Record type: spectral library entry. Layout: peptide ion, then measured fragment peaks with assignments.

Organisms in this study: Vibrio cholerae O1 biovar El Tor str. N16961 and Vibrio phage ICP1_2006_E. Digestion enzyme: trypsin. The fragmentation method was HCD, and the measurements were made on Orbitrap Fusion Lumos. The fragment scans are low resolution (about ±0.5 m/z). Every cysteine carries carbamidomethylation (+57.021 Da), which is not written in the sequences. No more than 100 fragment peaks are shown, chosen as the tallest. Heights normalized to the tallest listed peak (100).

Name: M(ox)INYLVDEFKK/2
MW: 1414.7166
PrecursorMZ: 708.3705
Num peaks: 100
120.1 20 imm(F)
123.0 6
124.1 9
129.0 61 y1-H2O
129.9 13
131.0 6
136.1 20 imm(Y)
141.1 7
147.0 18 y1
152.1 7
159.0 6
169.0 67
175.1 13
184.1 14
185.0 10
197.0 19
215.1 7
217.1 8
226.0 6
233.1 100 a2
234.1 13
235.0 6
238.0 6
239.0 43
240.1 11
244.1 6 b2-NH3
245.0 13
249.0 10
250.0 17
251.1 9
258.0 6 y2-NH3
261.1 25 b2
262.1 7
275.1 21 y2
276.1 28
277.0 11
278.1 12
283.0 8
285.1 9
288.0 7
292.1 16
311.2 16
328.1 8
344.1 19
346.1 8
356.1 7
360.4 6
372.1 6
374.1 12
375.1 25 b3
383.1 7
391.1 28
392.1 18
393.6 6
401.0 11
402.0 7
408.0 8
422.2 20 y3
429.0 7
453.1 9
454.0 6
455.1 6
457.1 9
458.0 7
470.0 7
474.1 8
489.1 6
491.1 11
493.2 8
494.1 22
510.0 5
514.0 6
519.1 7
521.1 6 b4-NH3
533.2 9 y4-H2O
538.2 10 b4
542.4 5
547.1 9
551.1 20 y4
568.1 18
576.1 5
583.1 11
590.2 13
605.1 9
608.2 53
620.3 7
648.2 7 y5-H2O
650.3 8
664.2 13
666.2 19 y5
690.2 27
765.3 20 y6
766.3 6 y6 isotope
794.2 6
878.3 18 y7
1041.5 14 y8
1138.4 6 y9-NH3
1155.4 15 y9
1156.4 8 y9 isotope
1279.5 5
Probability: 99%

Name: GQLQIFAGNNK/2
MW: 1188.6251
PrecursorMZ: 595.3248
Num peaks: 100
120.0 7 imm(F)
127.0 3
129.1 14 y1-H2O
130.0 3
131.1 8
136.0 5
137.1 3
141.0 5
147.0 3 y1
152.1 6
169.0 16 b2-NH3
183.1 3
184.1 5
185.1 4
186.0 33 b2
197.0 6
198.1 3
214.1 3
219.1 3
224.1 3
225.0 5
226.1 5
233.0 5
236.1 3
237.1 3
239.0 100
240.1 3
241.1 6
242.1 10
243.1 5
244.1 4
249.0 4
251.0 13
253.1 3
254.1 6
261.0 13 y2
263.1 3
269.1 3
277.1 4
279.1 4
281.1 3 b3-H2O
288.0 9
289.1 3
292.0 3
293.0 23
294.2 3
295.1 7
299.1 10 b3
313.1 3
323.1 4
325.1 5
339.1 4
340.0 3
345.0 5
353.1 4
355.1 5
357.1 8 y3-H2O
358.0 6
367.1 3
372.1 4
375.1 4 y3
379.1 3
380.1 5
381.2 4
401.0 3
410.0 3
415.1 4 y4-NH3
421.0 3
423.0 3
432.1 10 y4
433.0 3 y4 isotope
435.0 4
437.2 3
438.0 4
451.1 3
455.2 4
477.1 8
479.1 4
486.1 3
489.1 3
494.0 4
495.1 15
503.1 11 y5
504.1 3 y5 isotope
505.0 3
507.1 3
517.1 3
521.2 6
523.2 20 b5-NH3
535.1 11
536.9 3
549.2 3
551.1 36
559.4 5
577.1 23
578.0 6
650.2 9 y6
651.2 4 y6 isotope
763.4 7 y7
874.2 4
Probability: 99%

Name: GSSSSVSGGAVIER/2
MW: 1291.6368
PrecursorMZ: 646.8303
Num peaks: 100
116.0 3
117.0 4 a2
129.1 6
139.1 3
141.1 4
145.0 9 b2
147.1 5
157.0 15 y1-H2O
158.0 4
159.1 9
169.0 5
171.0 2
175.1 39 y1
185.2 2
186.1 5
187.1 6
196.1 10
197.0 4
199.0 4
202.0 6
208.1 3
209.1 6
210.2 4
213.1 3
214.1 16 b3-H2O
215.1 3
226.1 13
228.0 7
238.1 5
239.0 4
243.1 6
244.1 11
245.0 4
251.1 3
255.1 4
256.0 10
257.1 4
265.0 4
268.0 6
269.0 4
273.1 21
274.1 3
283.0 8
285.1 7
286.0 5
287.1 8 y2-NH3
289.1 2
291.1 4 a4
295.1 3
296.0 3
301.1 6 b4-H2O
304.1 7 y2
307.0 3
313.0 5
315.1 4
325.1 4
327.0 4
331.2 3
334.0 4
335.0 6
337.1 3
341.1 2
343.1 3
344.2 7
347.0 5
352.0 7
353.1 3
354.1 5
355.0 4
365.1 4
370.1 7
372.1 17
382.2 4
388.1 4
398.2 3
400.1 10 y3-NH3
401.0 3 y3-NH3 isotope
409.1 3
417.1 9 y3
424.1 3
441.2 5
457.2 4
471.2 3
485.1 2
499.1 3 y4-NH3
516.3 8 y4
587.3 5 y5
600.7 4
629.1 2
644.2 11 y6
701.2 36 y7
702.2 6 y7 isotope
770.3 3 y8-H2O
788.3 100 y8
789.2 17 y8 isotope
887.4 25 y9
888.3 6 y9 isotope
974.4 20 y10
975.4 4 y10 isotope
1061.4 8 y11
Probability: 99%

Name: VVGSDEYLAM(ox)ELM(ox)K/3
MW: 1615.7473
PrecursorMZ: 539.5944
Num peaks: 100
129.0 21 y1-H2O
130.1 13
136.1 100 imm(Y)
138.0 12
147.1 14 y1
157.1 16
169.1 7
171.1 78 a2
180.1 10
181.0 8
184.1 9
185.1 17
199.1 29 b2
212.1 8
216.0 10
219.1 14
230.1 27
239.2 26
242.1 21
244.1 10
245.0 24
249.0 9
256.0 9 b3
260.0 15
261.1 10
265.0 8
268.2 11
276.0 7 y2-H2O
277.1 18 y2-NH3
284.1 11
288.0 8
290.1 10
293.0 10
294.1 34 y2
298.1 8
302.0 26
308.0 10
310.2 16
313.0 10
326.0 13
332.1 12
341.1 8
343.1 25 b4
344.1 14
345.9 10
348.0 22
359.1 15
361.1 9
371.0 12
373.2 7
374.1 7
378.1 8 y6++
388.9 18
390.1 17
397.1 16
407.1 22 y3
408.1 11
439.1 20
440.0 9
443.1 12
454.0 11
459.2 9
460.2 16
461.1 10
470.1 8
472.3 15
480.1 9
488.2 14
489.4 10
506.2 8
507.1 10
521.1 9
534.1 9
536.1 16 y4
542.1 10
546.3 8
555.2 15
559.2 11
569.1 8 b6-H2O
587.2 10 b6
606.2 8 b11++
608.1 7
619.2 39
620.2 10
626.2 30
627.3 17
629.2 7
683.1 14 y5
690.2 55
691.2 21
705.1 9
718.2 7
739.3 12
740.3 8
754.2 35 y6
755.3 12 y6 isotope
803.3 30
804.3 11
867.2 7 y7
966.2 7
Probability: 99%